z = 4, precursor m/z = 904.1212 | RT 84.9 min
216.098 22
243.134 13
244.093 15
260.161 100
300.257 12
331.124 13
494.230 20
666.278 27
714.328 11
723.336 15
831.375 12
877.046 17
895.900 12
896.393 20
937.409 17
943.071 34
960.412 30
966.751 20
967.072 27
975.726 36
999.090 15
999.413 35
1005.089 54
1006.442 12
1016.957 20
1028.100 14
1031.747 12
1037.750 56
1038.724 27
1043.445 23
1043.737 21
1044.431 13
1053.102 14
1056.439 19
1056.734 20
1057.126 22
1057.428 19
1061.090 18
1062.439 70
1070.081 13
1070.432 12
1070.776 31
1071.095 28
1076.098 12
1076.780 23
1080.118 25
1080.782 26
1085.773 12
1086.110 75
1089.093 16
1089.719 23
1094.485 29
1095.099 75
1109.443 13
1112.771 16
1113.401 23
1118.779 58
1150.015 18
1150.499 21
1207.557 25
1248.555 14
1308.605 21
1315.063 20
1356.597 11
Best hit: TR[+6.0201]DDGDEEGLLTHSEEELEHS[+79.9663]QDTDADDGALQ, probability 0.55 or TR[+6.0201]DDGDEEGLLTHSEEELEHSQDT[+79.9663]DADDGALQ, probability 0.45
Too few site-determining ions to place the modification firmly.
Species: Homo sapiens
Peak annotations, taking the likeliest candidate: 216.098 int(QD-CO) | 243.134 y2-NH3 | 244.093 int(QD) | 260.161 y2 | 494.230 b4 | 666.278 b6 | 714.328 b13-H2O^2+ | 723.336 b13^2+ | 831.375 b15^2+ | 895.900 b16^2+ | 960.412 b17^2+ | 975.726 b25^3+ | 999.413 b26^3+ | 1016.957 b18^2+ | 1037.750 b27^3+ | 1076.098 b28^3+ | 1094.485 b10 | 1095.099 b29^3+ | 1118.779 b30^3+ | 1150.015 b20^2+ | 1207.557 b11 | 1248.555 b22-H3PO4^2+ | 1308.605 b12 | 1356.597 b24-H3PO4^2+

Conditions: The biological material was derived from Homo sapiens. Conditions of this sample: strain: Jurkat (CD22BBz CAR clone) co-incubated with NALM6; material: cells; time: 15 min co-incubation; extract: phosphopeptides (TiO2 and Fe-NTA enrichment); fraction: high pH fraction 5. Cleavage enzyme: trypsin. Data were collected with HCD fragmentation on Q Exactive HF-X.